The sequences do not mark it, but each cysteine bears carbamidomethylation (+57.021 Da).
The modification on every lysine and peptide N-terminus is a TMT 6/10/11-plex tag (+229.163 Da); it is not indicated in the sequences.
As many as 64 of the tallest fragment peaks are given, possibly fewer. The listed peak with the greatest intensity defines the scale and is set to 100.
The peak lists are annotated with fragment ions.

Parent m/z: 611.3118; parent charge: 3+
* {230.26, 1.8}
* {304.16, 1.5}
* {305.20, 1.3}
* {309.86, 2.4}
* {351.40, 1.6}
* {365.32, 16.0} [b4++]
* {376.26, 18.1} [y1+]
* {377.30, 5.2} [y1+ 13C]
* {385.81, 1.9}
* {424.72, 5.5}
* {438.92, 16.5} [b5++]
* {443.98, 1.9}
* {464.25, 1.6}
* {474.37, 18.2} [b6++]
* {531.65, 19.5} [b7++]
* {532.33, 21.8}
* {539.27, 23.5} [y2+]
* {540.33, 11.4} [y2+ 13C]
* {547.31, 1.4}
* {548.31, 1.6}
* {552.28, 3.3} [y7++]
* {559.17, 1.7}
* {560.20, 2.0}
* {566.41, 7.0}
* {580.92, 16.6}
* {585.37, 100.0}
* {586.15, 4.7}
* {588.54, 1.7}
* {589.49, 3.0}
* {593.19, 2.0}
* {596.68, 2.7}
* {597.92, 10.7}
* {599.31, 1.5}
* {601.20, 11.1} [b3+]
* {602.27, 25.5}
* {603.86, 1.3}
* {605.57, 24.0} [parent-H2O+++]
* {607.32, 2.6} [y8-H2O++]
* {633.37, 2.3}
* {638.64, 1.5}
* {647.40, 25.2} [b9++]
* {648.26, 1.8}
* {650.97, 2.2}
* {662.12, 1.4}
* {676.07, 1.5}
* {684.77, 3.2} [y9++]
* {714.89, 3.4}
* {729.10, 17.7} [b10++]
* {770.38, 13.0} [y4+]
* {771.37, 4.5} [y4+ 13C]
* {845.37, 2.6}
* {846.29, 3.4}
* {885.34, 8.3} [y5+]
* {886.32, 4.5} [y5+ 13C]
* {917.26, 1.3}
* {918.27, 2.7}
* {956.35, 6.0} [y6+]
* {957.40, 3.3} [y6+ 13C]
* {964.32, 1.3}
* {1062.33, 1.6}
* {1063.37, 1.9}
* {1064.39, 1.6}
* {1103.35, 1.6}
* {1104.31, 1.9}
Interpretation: YAHQFADCAYK
Match probability: 0.99
Precursor error: +0.4 ppm
Share of listed intensity explained: 50%
Backbone bonds with an ion: 8 of 10
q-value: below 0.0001
Observed mass: 1830.914 Da
Stretches of unproven order: Y1-A2, C8-A9

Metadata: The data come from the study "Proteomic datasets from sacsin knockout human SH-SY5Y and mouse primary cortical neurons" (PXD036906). Organism(s): Mus musculus. Proteins were proteolysed with trypsin. Fragmentation technique: CID. Fragment tolerance: 0.5 m/z.